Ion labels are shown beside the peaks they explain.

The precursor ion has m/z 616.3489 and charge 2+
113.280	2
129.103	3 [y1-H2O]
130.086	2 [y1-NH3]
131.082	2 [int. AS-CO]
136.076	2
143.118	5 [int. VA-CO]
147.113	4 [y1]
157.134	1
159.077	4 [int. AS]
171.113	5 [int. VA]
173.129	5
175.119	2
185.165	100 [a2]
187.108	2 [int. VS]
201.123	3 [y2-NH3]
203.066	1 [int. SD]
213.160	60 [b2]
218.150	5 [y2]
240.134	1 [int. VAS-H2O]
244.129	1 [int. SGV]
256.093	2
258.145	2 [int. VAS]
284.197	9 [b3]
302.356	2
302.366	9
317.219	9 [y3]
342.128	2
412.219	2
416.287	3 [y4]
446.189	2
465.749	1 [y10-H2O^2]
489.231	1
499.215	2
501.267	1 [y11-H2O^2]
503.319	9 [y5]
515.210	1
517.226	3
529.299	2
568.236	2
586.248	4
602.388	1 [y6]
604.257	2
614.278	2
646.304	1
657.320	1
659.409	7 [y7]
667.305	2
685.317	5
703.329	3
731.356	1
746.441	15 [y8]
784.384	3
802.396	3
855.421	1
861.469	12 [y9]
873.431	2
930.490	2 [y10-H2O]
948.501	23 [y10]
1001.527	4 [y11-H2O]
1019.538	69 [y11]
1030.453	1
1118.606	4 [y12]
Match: IVASDSGVSVVAK
Certainty: very high
Runners-up: none close
Mods: none | Calculated mass: 1230.6820 Da | Mass error: +1.0 ppm | Matched intensity: 83% | Bond coverage: 12 of 12 | From protein: DNA-directed RNA polymerase subunit beta (rpoB, O86094) | Protein positions: 722-734 | Species: Legionella pneumophila | Measured neutral mass: 1230.683 Da | Order taken from the database: none

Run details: The biological material was derived from Legionella pneumophila. For digestion, trypsin was used. The peptide ions were fragmented by HCD; the mass spectrometer was Q Exactive.